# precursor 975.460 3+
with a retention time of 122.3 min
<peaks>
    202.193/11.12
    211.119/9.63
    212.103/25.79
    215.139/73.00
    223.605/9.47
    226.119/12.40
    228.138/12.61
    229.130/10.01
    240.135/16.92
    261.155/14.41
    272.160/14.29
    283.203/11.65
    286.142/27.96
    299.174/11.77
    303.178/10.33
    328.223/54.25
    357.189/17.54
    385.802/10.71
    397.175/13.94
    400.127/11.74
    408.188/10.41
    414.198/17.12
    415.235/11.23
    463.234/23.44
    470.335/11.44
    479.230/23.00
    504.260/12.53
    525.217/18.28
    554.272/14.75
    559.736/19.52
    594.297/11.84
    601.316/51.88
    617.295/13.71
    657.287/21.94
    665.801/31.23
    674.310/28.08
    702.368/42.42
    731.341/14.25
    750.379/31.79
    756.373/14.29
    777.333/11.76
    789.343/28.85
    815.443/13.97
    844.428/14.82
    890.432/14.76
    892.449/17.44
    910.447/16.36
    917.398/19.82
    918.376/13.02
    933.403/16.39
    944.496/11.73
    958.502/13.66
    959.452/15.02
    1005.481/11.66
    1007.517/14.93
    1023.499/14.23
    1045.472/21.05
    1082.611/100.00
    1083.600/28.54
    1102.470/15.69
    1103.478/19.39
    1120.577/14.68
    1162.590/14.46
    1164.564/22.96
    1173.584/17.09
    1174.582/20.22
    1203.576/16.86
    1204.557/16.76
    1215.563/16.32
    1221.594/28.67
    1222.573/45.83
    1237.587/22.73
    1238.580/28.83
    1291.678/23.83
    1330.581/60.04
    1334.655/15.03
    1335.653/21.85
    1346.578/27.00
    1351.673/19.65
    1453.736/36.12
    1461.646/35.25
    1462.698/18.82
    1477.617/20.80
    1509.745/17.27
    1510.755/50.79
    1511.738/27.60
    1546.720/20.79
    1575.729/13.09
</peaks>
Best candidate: AREWMDQQGLDMLLGGTNSATGLAM(ox)NK (60%); alternatively AREWMDQQGLDM(ox)LLGGTNSATGLAMNK (40%)
The peaks do not settle the modification site.
Protein: ABC-type transporter, periplasmic component (Rmet_3518, Q1LHI6) | Protein positions: 89-115
Matched peaks for the first candidate:
m/z 211.119: b2-17
m/z 261.155: y2
m/z 272.160: internal-TGL
m/z 286.142: internal-GLD
m/z 299.174: internal-QGL
m/z 357.189: b3
m/z 408.188: y3
m/z 414.198: internal-QGLD
m/z 479.230: y4
m/z 657.287: b5-17
m/z 665.801: b11^2
m/z 674.310: b5
m/z 750.379: y7
m/z 789.343: b6
m/z 890.432: y9-18
m/z 917.398: b7
m/z 958.502: y10-64
m/z 1005.481: y10-17
m/z 1045.472: b8
m/z 1102.470: b9
m/z 1103.478: b9 13C
m/z 1173.584: y13-64
m/z 1174.582: y13-64 13C
m/z 1215.563: b10
m/z 1237.587: y13
m/z 1238.580: y13 13C
m/z 1330.581: b11
m/z 1461.646: b12
m/z 1462.698: precursor^2

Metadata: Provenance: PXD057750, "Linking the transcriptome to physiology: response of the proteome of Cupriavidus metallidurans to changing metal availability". The sample originates from Cupriavidus metallidurans CH34. Recorded for this sample: medium: Tris-buffered mineral salt medium with sodium gluconate. The proteins had been digested by trypsin. MS instrument: Orbitrap Exploris 480 | fragmentation: HCD.